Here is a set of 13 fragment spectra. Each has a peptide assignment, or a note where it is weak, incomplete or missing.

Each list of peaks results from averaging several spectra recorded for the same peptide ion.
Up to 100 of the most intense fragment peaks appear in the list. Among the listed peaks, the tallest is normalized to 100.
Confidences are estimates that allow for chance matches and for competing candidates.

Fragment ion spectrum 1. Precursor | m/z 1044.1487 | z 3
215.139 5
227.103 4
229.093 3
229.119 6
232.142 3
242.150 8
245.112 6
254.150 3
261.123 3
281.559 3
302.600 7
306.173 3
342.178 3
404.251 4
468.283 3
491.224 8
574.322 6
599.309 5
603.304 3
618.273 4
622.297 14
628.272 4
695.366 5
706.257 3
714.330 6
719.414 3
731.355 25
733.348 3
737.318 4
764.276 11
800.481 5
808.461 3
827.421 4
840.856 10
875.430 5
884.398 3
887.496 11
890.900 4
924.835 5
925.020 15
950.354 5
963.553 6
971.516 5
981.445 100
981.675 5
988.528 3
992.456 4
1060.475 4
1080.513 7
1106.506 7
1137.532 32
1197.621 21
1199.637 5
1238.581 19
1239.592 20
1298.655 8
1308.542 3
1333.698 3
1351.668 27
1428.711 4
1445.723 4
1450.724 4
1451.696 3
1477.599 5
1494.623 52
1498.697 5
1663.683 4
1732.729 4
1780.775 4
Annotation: 404.251 is y4, 695.366 is y7 +SGF, 808.461 is y8 +I, 971.516 is y9 +Y, 1197.621 is y11 +PE, 599.309 is y11++, 1298.655 is y12 +T, 1445.723 is y13 +F, 1451.696 is y26++, 229.093 is b2 +NN, 1060.475 is b10, 1428.711 is y13-NH3
Hits:
1) NNFNALDEAAFADEYFTPEYISGFSGLK | 90%
Further peaks fit a co-eluting peptide: LPMNFQPYDSDADWVITGVPFDMATSGR (3+), giving 232.142 is y2, 622.297 is y6, 731.355 is b6, 737.318 is y7, 884.398 is y8, 981.445 is y9, 1080.513 is y10, 1106.506 is b9, 1137.532 is y11, 1238.581 is y12, 1308.542 is b11, 1351.668 is y13, 1450.724 is y14, 1494.623 is b13

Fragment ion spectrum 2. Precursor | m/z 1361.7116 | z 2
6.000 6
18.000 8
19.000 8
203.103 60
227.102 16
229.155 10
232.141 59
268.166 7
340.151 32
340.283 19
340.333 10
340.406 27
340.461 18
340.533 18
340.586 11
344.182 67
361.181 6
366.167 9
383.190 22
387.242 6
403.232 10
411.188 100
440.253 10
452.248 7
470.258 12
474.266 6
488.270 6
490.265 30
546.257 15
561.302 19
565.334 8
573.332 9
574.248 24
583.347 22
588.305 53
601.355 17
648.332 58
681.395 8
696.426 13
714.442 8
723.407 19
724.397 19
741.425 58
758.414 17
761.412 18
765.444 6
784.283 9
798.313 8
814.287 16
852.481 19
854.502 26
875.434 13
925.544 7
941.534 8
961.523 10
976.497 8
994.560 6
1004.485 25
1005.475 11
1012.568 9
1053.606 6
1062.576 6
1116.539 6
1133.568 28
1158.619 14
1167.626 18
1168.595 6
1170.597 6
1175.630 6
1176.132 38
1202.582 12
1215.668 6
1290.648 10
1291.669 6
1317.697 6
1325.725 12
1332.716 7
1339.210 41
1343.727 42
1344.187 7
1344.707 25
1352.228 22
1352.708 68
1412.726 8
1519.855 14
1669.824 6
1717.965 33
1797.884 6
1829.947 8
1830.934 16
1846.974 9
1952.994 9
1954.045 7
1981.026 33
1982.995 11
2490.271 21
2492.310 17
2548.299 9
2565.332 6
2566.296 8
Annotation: 232.141 is y2 +GR, 361.181 is y3 +E, 474.266 is y4 +L, 573.332 is y5 +V, 741.425 is y7 +PA, 854.502 is y8 +I, 925.544 is y9 +A, 1053.606 is y10 +Q, 875.434 is b8, 1004.485 is b9 +E, 1202.582 is b11 +PT, 1412.726 is b13 +PI, 1669.824 is b15 +QQ[Deamidated], 1797.884 is b16 +Q, 2548.299 is b24, 723.407 is y7-H2O, 724.397 is y7-NH3, 1829.947 is y17-H2O, 1830.934 is y17-NH3, 1167.626 is y21-H2O++, 1317.697 is y24-NH3++, 976.497 is a9, 1352.708 is parent-H2O++, 268.166 is int(PAV), 440.253 is int(TPIQ), 1005.475 is b9 iso1
Hits:
1) AVAEQGYREPTPIQQ[Deamidated]QAIPAVLEGR | 70%
2) AVAEQGYREPTPIQ[Deamidated]QQAIPAVLEGR | 25%

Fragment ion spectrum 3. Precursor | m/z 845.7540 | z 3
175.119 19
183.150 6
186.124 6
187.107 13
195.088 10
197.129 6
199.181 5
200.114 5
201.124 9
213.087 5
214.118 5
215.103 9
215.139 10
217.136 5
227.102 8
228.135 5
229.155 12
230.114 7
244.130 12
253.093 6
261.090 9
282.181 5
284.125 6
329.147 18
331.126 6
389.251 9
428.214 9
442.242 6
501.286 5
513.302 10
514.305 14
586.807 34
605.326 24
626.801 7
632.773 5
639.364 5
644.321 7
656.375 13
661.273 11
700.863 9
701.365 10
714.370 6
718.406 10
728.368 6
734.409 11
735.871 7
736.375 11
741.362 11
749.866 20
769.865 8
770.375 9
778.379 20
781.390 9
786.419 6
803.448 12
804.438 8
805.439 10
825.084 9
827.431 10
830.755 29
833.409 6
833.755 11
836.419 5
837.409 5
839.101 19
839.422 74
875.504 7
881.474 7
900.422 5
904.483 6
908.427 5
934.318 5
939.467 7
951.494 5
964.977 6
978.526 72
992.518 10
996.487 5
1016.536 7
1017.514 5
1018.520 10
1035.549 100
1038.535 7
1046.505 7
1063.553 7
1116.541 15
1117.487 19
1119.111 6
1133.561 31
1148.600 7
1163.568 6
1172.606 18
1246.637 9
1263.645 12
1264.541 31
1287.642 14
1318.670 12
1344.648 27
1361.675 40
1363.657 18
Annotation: 175.119 is y1 +R, 389.251 is y3 +TL, 605.326 is y5 +SE, 718.406 is y6 +I, 881.474 is y7 +Y, 978.526 is y8 +P, 1035.549 is y9 +G, 1172.606 is y10 +H, 586.807 is y10++, 1287.642 is y11 +D, 644.321 is y11++, 700.863 is y12++ +L, 1363.657 is b11, 186.124 is y3-H2O++, 749.866 is y13-NH3++, 900.422 is b15-H2O++, 331.126 is int(TND), 701.365 is y12++ iso1
Hits:
1) RIETLF[Nitro]TNDLDHGPYISETLR | 99%

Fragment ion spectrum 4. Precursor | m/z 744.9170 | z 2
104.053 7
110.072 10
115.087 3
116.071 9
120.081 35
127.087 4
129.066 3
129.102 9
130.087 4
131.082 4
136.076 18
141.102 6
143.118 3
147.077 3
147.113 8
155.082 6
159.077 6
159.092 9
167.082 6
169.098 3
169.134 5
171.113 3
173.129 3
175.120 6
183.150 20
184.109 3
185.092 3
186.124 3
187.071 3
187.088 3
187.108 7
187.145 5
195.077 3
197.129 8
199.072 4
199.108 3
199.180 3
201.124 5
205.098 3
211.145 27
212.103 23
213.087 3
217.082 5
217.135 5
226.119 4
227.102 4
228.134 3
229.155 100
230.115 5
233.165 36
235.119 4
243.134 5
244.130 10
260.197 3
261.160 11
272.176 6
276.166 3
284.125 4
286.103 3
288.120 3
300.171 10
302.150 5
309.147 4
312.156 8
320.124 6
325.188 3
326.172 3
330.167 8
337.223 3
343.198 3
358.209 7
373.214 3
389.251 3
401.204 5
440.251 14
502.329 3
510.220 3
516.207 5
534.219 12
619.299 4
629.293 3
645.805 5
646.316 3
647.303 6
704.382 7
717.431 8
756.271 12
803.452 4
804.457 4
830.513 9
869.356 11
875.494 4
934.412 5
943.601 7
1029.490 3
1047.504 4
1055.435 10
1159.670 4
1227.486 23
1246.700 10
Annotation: 175.120 is y1 +R, 276.166 is y2 +T, 389.251 is y3 +L, 502.329 is y4 +I, 717.431 is y6 +NT, 830.513 is y7 +L, 943.601 is y8 +L, 1159.670 is y10 +SE, 1246.700 is y11 +S, 243.134 is b2 +EI, 330.167 is b3 +S, 312.156 is b3-H2O
Hits:
1) EISSELLNTILTR | 90%

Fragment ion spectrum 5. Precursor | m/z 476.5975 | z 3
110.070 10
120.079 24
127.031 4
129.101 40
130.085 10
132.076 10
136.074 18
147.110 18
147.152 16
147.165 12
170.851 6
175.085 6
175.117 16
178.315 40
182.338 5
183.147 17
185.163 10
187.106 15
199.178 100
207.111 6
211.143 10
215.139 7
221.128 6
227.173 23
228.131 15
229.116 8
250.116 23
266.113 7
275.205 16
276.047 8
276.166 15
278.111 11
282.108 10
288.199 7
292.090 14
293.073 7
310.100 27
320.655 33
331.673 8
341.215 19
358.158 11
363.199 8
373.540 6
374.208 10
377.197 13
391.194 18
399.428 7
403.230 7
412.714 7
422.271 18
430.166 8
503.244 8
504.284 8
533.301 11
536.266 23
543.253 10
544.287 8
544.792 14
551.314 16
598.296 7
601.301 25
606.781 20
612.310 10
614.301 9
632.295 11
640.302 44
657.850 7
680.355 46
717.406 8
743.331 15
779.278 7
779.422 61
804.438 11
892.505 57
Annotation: 147.110 is y1 +K, 275.205 is y2 +K, 422.271 is y3 +F, 551.314 is y4 +E, 680.355 is y5 +E, 779.422 is y6 +V, 892.505 is y7 +L, 544.287 is y8++ +Y[Dioxidation], 601.301 is y9++ +N, 657.850 is y10++ +I, 227.173 is b2 +LI, 341.215 is b3 +N, 536.266 is b4 +Y[Dioxidation], 129.101 is y1-H2O, 130.085 is y1-NH3, 533.301 is y4-H2O, 331.673 is y5-H2O++, 199.178 is a2, 228.131 is int(IN), 229.116 is int(VE), 276.166 is int(FK), 282.108 is int(NY[Dioxidation]-CO), 310.100 is int(NY[Dioxidation]), 358.158 is int(VEE), 120.079 is imm(F), 136.074 is imm(Y)
Hits:
1) LINY[Dioxidation]LVEEFKK | 99%

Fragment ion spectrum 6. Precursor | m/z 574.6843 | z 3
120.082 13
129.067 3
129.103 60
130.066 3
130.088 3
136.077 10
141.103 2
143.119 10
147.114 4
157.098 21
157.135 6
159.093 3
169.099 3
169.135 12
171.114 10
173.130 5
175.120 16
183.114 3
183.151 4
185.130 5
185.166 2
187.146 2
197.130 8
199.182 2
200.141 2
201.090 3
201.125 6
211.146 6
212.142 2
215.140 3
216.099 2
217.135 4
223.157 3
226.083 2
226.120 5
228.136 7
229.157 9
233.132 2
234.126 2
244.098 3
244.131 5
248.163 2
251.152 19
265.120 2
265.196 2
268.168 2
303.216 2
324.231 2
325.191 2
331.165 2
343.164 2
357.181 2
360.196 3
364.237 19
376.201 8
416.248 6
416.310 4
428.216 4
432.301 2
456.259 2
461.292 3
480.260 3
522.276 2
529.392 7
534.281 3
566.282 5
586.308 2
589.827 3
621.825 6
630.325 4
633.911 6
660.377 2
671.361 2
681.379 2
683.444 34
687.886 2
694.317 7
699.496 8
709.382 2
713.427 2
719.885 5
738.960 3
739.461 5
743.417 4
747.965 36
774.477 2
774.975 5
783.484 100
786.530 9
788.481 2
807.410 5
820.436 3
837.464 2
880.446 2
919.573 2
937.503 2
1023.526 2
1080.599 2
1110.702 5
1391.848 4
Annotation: 175.120 is y1 +R, 303.216 is y2 +K, 416.310 is y3 +L, 529.392 is y4 +I, 265.196 is y4++, 699.496 is y6 +GI, 786.530 is y7 +S, 1110.702 is y10 +PQV, 633.911 is y11++ +R, 683.444 is y12++ +V, 747.965 is y13++ +E, 783.484 is y14++ +A, 157.098 is b1 +[Carbamyl]-I, 228.136 is b2 +A, 357.181 is b3 +E, 456.259 is b4 +V, 837.464 is b7 +RPQ, 1080.599 is b10 +VSG, 774.477 is b14++, 738.960 is y13-H2O++, 739.461 is y13-NH3++, 774.975 is y14-NH3++, 820.436 is b7-NH3, 129.103 is a1, 200.141 is a2, 143.119 is int(GI-CO), 171.114 is int(GI), 201.090 is int(AE), 226.120 is int(PQ), 244.131 is int(VSG), 325.191 is int(PQV)
Hits:
1) [Carbamyl]-IAEVRPQVSGIILKR | 99%

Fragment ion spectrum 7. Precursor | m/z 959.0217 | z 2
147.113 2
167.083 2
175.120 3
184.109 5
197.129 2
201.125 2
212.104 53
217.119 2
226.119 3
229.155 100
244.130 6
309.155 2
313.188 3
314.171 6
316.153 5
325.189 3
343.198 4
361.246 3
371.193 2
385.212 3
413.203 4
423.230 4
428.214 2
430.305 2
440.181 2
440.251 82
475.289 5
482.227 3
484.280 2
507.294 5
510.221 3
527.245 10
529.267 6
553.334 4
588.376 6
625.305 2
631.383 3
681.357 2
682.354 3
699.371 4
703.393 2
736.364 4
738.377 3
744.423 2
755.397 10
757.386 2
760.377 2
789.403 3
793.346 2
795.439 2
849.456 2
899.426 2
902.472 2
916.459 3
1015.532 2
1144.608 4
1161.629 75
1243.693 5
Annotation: 147.113 is y1 +K, 361.246 is y3 +TL, 475.289 is y4 +N, 588.376 is y5 +L, 703.393 is y6 +D, 1144.608 is y11, 1243.693 is y12 +V, 201.125 is b2 +LS, 316.153 is b3 +D, 902.472 is b8
Hits:
1) LSDLAK[Methylthio]VEGGVVDLNTLK | 90%

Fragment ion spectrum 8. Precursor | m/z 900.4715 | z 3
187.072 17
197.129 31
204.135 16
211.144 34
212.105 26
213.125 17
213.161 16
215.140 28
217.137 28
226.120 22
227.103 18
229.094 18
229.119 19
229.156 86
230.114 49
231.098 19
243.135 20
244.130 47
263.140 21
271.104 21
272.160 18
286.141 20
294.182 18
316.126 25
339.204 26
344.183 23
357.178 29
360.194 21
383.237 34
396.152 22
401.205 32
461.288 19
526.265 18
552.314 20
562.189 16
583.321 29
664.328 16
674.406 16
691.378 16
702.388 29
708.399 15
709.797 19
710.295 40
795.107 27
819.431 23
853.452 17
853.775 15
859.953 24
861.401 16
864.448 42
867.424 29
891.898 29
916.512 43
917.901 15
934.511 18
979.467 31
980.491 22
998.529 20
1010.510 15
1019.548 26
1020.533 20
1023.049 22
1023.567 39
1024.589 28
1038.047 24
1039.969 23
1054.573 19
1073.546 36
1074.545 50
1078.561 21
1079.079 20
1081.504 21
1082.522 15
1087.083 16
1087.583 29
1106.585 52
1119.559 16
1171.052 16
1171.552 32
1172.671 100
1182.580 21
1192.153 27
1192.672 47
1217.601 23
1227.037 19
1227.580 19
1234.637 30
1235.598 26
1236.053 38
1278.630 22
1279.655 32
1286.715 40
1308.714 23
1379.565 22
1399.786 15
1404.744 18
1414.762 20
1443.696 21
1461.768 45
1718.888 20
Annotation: 461.288 is y3 +WKK, 691.378 is y5 +TE, 819.431 is y6 +Q, 1019.548 is y8 +SI, 1106.585 is y9 +S, 1234.637 is y10 +Q, 1404.744 is y12 +GL, 1461.768 is y13 +G, 1718.888 is y16 +GSL, 859.953 is y16++, 916.512 is y17++ +L, 1023.049 is y19++ +NV, 1087.583 is y20++ +Q[Deamidated], 1192.672 is y22++ +PL, 316.126 is b4, 526.265 is b6 +PL, 401.205 is y6-H2O++, 1217.601 is y10-NH3, 1078.561 is y20-H2O++, 1079.079 is y20-NH3++, 396.152 is b5-NH3, 1020.533 is b11-H2O, 1278.630 is b14-NH3, 229.094 is int(GGN), 357.178 is int(LQ[Deamidated]N), 1023.567 is y19++ iso1
Hits:
1) SGGNPLQ[Deamidated]NVLGSLGGLQSSIQTEWKK | 65%
2) SGGNPLQN[Deamidated]VLGSLGGLQSSIQTEWKK | 35%

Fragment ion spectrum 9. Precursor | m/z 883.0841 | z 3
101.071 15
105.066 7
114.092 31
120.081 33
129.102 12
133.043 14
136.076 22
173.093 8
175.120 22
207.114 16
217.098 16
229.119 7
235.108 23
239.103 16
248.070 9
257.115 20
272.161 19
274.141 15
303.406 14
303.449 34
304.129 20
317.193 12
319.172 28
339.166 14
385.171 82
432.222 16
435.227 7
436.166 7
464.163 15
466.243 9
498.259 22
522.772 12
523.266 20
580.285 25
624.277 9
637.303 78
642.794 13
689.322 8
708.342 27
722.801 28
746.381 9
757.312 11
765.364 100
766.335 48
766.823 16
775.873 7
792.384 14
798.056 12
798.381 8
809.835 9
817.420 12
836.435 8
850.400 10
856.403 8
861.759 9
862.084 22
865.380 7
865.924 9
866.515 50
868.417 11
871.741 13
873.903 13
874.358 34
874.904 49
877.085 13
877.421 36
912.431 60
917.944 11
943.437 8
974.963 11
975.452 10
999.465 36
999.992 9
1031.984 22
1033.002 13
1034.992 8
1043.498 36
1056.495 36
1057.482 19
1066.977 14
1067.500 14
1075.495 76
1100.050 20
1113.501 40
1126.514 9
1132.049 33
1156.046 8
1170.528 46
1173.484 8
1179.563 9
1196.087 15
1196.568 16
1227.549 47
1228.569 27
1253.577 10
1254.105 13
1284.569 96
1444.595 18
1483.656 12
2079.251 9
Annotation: 175.120 is y1 +R, 317.193 is y3 +AA, 432.222 is y4 +D, 746.381 is y7 +AKD, 817.420 is y8 +A, 522.772 is y10++ +VQ, 580.285 is y11++ +D, 974.963 is y18++, 1031.984 is y19++ +N, 1075.495 is y20++ +S, 1132.049 is y21++ +L, 1196.087 is y22++ +Q, 1253.577 is y23++ +D, 257.115 is b2 +[Acetyl]-VD, 385.171 is b3 +Q, 498.259 is b4 +L, 1228.569 is y12-H2O, 999.992 is y19-CH4SO++, 1043.498 is y20-CH4SO++, 1066.977 is y20-NH3++, 1100.050 is y21-CH4SO++, 239.103 is b2-H2O, 1227.549 is b11-H2O, 114.092 is a1, 229.119 is a2, 861.759 is parent-CH4SO+++, 877.085 is parent-H2O+++, 877.421 is parent-NH3+++, 101.071 is imm(Q), 862.084 is parent-CH4SO+++ iso1, 975.452 is y18++ iso1
Hits:
1) [Acetyl]-VDQLSNDVNAM[Oxidation]RSDVQAAKDDAAR | 99%

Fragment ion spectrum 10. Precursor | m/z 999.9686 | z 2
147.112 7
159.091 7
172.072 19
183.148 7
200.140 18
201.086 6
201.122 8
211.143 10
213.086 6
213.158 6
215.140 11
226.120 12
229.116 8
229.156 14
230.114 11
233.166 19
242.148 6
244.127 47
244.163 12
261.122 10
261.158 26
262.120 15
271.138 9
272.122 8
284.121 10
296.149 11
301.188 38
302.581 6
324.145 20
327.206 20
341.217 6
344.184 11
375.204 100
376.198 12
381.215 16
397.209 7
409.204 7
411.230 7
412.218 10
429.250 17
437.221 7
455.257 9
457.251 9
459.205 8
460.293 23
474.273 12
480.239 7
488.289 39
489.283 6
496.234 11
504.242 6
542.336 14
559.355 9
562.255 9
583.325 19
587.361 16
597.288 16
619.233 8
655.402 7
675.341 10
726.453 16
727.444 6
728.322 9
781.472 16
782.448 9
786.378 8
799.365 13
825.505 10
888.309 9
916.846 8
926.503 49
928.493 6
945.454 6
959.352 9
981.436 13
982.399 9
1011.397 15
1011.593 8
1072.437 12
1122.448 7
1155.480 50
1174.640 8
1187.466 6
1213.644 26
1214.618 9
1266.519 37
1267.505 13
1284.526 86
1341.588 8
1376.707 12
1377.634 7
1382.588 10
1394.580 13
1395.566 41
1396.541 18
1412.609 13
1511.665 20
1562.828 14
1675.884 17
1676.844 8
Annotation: 147.112 is y1 +K, 480.239 is y4 +FGE, 888.309 is y5 +C[Glutathione], 959.352 is y6 +A, 1072.437 is y7 +I, 1187.466 is y8 +D, 1284.526 is y9 +P, 1412.609 is y10 +Q, 1511.665 is y11 +V, 261.158 is b2 +LF, 375.204 is b3 +N, 488.289 is b4 +L, 587.361 is b5 +V, 1266.519 is y9-H2O, 1267.505 is y9-NH3, 1394.580 is y10-H2O, 1395.566 is y10-NH3, 233.166 is a2, 460.293 is a4, 559.355 is a5, 327.206 is int(NLV), 341.217 is int(LVQ), 397.209 is int(PDIA), 455.257 is int(NLVQ), 474.273 is int(FNLV)
Hits:
1) LFNLVQPDIAC[Glutathione]FGEK | 99%

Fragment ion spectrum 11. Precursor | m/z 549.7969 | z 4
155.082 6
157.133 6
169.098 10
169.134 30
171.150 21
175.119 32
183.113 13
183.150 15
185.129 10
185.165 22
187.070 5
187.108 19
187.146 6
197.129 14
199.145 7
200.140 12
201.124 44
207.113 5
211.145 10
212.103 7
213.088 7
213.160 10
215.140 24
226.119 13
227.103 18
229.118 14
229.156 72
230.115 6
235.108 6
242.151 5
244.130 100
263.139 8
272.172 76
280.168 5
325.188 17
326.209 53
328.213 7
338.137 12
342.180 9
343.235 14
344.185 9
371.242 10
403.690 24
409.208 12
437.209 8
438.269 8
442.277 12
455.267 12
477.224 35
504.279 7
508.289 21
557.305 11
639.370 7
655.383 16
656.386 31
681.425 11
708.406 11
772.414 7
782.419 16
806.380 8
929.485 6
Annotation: 175.119 is y1 +R, 272.172 is y2 +P, 371.242 is y3 +V, 442.277 is y4 +A, 557.305 is y5 +D, 782.419 is y7 +PQ, 213.160 is b2 +IV, 681.425 is b7, 185.165 is a2
Hits:
1) IVQVIGAVVDVEF[Nitro]PQDAVPR | 90%

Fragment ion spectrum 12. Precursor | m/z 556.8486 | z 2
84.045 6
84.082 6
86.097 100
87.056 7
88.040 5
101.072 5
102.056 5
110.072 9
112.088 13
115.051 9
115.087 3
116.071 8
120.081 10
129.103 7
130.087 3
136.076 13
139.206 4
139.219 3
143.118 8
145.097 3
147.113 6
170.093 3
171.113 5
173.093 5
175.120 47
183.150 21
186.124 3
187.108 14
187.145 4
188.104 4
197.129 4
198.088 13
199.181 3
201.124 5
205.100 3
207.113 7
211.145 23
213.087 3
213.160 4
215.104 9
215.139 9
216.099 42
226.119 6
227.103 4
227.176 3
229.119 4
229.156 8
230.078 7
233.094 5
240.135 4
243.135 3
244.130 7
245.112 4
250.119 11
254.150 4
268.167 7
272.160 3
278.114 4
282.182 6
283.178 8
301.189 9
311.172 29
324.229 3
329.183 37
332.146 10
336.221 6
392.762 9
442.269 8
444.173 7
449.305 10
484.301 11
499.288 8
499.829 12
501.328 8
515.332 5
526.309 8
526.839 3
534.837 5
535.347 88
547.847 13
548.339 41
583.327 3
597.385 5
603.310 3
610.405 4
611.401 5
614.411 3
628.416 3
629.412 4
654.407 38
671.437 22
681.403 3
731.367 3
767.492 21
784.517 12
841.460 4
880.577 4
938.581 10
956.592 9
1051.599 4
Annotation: 175.120 is y1 +R, 501.328 is y4 +GLR, 614.411 is y5 +L, 671.437 is y6 +G, 336.221 is y6++, 784.517 is y7 +L, 392.762 is y7++, 449.305 is y8++ +L, 499.829 is y9++ +T, 115.051 is b1 +[Carbamyl]-A, 216.099 is b2 +T, 329.183 is b3 +L, 442.269 is b4 +L, 499.288 is b5 +G, 938.581 is b9, 484.301 is y4-NH3, 597.385 is y5-NH3, 654.407 is y6-NH3, 767.492 is y7-NH3, 880.577 is y8-NH3, 198.088 is b2-H2O, 311.172 is b3-H2O, 87.056 is a1, 188.104 is a2, 301.189 is a3, 547.847 is parent-H2O++, 548.339 is parent-NH3++, 143.118 is int(LG-CO), 171.113 is int(LG), 187.145 is int(TL-CO), 197.129 is int(TL-H2O), 199.181 is int(LL-CO), 215.139 is int(TL), 227.176 is int(LL), 86.097 is imm(L/I), 112.088 is imm(R-NH3)
Hits:
1) [Carbamyl]-ATLLGLGLRR | 99%

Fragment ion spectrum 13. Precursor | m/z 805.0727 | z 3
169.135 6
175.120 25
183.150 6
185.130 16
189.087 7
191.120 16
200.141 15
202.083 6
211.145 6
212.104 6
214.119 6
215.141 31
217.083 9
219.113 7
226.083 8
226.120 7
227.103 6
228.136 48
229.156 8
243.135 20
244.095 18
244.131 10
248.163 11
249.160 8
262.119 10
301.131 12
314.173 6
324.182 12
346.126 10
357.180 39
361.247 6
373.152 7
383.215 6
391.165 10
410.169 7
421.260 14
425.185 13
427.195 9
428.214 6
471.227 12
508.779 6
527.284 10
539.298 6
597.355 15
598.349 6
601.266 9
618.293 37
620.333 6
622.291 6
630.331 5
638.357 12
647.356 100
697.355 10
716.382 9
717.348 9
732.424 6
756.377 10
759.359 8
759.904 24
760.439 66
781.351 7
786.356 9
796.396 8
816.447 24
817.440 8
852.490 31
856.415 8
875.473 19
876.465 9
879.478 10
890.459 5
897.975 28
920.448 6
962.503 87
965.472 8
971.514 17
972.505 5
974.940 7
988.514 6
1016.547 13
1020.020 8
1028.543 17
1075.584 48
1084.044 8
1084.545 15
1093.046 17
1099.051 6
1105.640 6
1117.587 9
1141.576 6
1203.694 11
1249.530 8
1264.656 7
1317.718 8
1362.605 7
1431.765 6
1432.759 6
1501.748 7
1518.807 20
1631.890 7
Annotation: 175.120 is y1 +R, 421.260 is y3 +FV, 647.356 is y5 +PE, 324.182 is y5++, 760.439 is y6 +I, 875.473 is y7 +D, 962.503 is y8 +S, 1075.584 is y9 +I, 1203.694 is y10 +K, 1317.718 is y11 +N, 1431.765 is y12 +N, 716.382 is y12++, 1518.807 is y13 +S, 759.904 is y13++, 1631.890 is y14 +I, 816.447 is y14++, 897.975 is y15++ +Y, 971.514 is y16++ +F, 1028.543 is y17++ +N, 185.130 is b2 +AI, 630.331 is y5-NH3, 1020.020 is y17-NH3++, 601.266 is b5-H2O, 183.150 is int(IP-CO), 202.083 is int(SN), 211.145 is int(IP), 227.103 is int(PE), 262.119 is int(NF), 425.185 is int(NFY), 876.465 is y7 iso1, 1432.759 is y12 iso1
Hits:
1) AIE[Carboxy]NFYISNNKISDIPEFVR | 99%

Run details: Organism(s): Escherichia coli. The fragments were produced by HCD.